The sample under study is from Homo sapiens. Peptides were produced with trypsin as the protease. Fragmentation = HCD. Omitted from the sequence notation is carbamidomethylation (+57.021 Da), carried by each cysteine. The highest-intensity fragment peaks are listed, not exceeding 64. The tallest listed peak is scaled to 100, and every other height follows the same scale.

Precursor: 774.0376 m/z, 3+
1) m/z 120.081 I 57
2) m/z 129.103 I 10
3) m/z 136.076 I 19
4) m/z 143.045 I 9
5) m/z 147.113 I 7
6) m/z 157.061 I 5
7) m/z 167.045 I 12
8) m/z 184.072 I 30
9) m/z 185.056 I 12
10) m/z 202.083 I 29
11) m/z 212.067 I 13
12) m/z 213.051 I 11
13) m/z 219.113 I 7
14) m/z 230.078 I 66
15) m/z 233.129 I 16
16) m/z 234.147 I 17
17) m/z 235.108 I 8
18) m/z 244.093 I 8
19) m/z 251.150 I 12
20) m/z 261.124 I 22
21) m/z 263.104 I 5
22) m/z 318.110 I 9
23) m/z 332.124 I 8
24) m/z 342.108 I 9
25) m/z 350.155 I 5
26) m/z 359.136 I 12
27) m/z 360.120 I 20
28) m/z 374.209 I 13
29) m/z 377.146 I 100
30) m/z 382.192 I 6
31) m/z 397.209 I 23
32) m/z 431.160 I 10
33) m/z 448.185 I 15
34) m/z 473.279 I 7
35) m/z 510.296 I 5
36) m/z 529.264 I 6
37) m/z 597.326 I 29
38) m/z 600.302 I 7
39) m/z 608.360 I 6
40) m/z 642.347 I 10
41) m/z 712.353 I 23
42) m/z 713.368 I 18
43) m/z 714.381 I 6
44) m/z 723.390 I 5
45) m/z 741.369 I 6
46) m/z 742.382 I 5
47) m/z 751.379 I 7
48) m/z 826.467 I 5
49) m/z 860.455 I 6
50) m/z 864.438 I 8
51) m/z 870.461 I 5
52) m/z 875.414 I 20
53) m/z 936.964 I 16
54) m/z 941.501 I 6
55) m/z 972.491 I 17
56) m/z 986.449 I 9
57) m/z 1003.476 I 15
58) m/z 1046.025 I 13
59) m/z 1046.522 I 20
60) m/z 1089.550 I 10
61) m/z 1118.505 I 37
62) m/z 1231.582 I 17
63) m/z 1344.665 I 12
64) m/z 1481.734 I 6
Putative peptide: NDFAFMLHLIDQYDSLYSK
Confidence: 0.99
Lower-ranked matches: nothing close
Mods: none
Share of listed intensity explained: 74%
Cleavages seen: 15 of 18
Protein: Volume-regulated anion channel subunit LRRC8E (LRRC8E, Q6NSJ5)
Location: 361-379
Observed mass: 2319.091 Da
Residues whose order the peaks leave open: N1-D2, F5-L7
What each peak is:
b3	377.146
b2	230.078
immonium F	120.081
y9	1118.505
a2	202.083
y5	597.326
y3	397.209
y6	712.353
b3-NH3	360.120
y7	875.414
y17++ iso1	1046.522
immonium Y	136.076
y10	1231.582
y2	234.147
y16++	972.491
y15++	936.964
b4	448.185
y8	1003.476
b2-H2O	212.067
y17++	1046.025
internal-LH	251.150
b3-H2O	359.136
y11	1344.665
b2-NH3	213.051
b4-NH3	431.160
y1-H2O	129.103
y8-NH3	986.449
internal-DF-CO	235.108
internal-DQ	244.093
y1	147.113
internal-FA	219.113
internal-FMLH	529.264
y12	1481.734
y12++	741.369
internal-MLH	382.192
internal-AFM	350.155
y4	510.296
internal-DF	263.104